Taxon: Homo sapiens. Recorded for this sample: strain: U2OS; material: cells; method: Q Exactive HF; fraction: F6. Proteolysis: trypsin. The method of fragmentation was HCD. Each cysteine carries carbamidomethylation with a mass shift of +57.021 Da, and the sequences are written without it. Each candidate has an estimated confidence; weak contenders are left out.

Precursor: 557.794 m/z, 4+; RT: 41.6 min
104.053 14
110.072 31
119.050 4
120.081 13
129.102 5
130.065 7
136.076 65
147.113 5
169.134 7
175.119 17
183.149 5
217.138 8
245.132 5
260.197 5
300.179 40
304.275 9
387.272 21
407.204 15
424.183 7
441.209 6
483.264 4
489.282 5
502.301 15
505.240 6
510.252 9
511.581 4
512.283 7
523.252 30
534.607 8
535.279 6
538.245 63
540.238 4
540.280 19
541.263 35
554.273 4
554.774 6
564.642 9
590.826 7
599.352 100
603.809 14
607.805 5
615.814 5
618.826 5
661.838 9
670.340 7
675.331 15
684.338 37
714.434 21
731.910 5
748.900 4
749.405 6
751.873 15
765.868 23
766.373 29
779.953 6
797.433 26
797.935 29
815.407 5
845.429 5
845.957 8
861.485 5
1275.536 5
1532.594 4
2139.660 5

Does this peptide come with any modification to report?
No reportable modification.

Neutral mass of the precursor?
Using (m/z − 1.00728) × 4, the mass is 2227.147 Da.

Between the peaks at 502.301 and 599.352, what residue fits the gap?
Spacing 97.051 -> proline (P), residue mass 97.053.

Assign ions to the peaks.
104.053	M immonium
110.072	H immonium
120.081	F immonium
136.076	Y immonium
175.119	y1
300.179	y5²⁺
387.272	y3
407.204	b3
502.301	y4
510.252	a4
538.245	b4
599.352	y5
615.814	b10²⁺
618.826	y10²⁺
675.331	b11-H2O²⁺
684.338	b11²⁺
748.900	y12²⁺
749.405	y12²⁺ iso1
765.868	b12²⁺
766.373	b12²⁺ iso1
797.433	y13²⁺
797.935	y13²⁺ iso1
815.407	b13²⁺
845.429	b7
845.957	y14²⁺
861.485	y7

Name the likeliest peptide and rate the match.
RYSMPPLFHTHYVPDIVR
Confidence: very strong, 99%